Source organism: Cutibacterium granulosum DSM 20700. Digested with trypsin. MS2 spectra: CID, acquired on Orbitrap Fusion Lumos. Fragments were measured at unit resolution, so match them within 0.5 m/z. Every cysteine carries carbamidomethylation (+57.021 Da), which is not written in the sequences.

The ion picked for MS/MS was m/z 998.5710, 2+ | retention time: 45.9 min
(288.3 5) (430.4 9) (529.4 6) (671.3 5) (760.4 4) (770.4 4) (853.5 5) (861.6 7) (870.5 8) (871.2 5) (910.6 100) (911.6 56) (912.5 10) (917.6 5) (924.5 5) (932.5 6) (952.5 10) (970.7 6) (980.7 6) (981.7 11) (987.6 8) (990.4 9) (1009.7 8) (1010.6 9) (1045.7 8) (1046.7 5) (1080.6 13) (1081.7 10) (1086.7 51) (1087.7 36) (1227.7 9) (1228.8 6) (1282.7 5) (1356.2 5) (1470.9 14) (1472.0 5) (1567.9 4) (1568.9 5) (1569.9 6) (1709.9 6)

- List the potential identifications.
  1) KVTVVNQFAVPQGVVGPTR, 0.99

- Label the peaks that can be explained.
  y4 (430.4) | y5 (529.4) | y9 (910.6) | y9 M+1 (911.6) | b9-NH3 (970.7) | b9 (987.6) | prec-NH3²⁺ (990.4) | y10 (1009.7) | y11 (1080.6) | y11 M+1 (1081.7) | b10 (1086.7) | b10 M+1 (1087.7) | y12 (1227.7) | y12 M+1 (1228.8) | y15 (1568.9) | y15 M+1 (1569.9)

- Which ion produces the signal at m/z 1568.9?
  The ion y15 accounts for m/z 1568.9: the last 15 residues (VNQFAVPQGVVGPTR), charge 1+.

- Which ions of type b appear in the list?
  b9 and b10.